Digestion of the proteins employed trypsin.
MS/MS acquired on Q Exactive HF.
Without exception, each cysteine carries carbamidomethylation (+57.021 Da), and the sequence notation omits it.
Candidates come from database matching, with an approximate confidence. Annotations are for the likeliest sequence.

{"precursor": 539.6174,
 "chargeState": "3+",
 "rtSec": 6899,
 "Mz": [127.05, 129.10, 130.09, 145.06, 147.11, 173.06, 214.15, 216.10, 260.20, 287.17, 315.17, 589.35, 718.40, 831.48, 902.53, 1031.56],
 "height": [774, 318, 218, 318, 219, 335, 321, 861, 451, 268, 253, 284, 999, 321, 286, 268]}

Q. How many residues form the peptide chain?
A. Its length is 16 residues.

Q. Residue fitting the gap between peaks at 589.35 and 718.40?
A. Gap of 129.05 observed, consistent with residue mass 129.04 for glutamate (E).

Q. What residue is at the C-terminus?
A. Lysine, K.

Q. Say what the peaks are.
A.
- 147.11: y1 +K
- 260.20: y2 +L
- 589.35: y5 +ESL
- 718.40: y6 +E
- 831.48: y7 +L
- 1031.56: y9 +EA
- 173.06: b2 +GD
- 129.10: y1-18
- 130.09: y1-17
- 145.06: a2
- 216.10: int SGA
- 315.17: int VSGA

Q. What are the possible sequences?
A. GDVSGAVEALEESLLK
ID confidence: high
Alternative assignments: none in contention

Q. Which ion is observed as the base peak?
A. At m/z 718.40: y6, corresponding to the last 6 residues (EESLLK), charge 1+.

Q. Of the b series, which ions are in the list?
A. b2.

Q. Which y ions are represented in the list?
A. y1, y2, y5, y6, y7 and y9.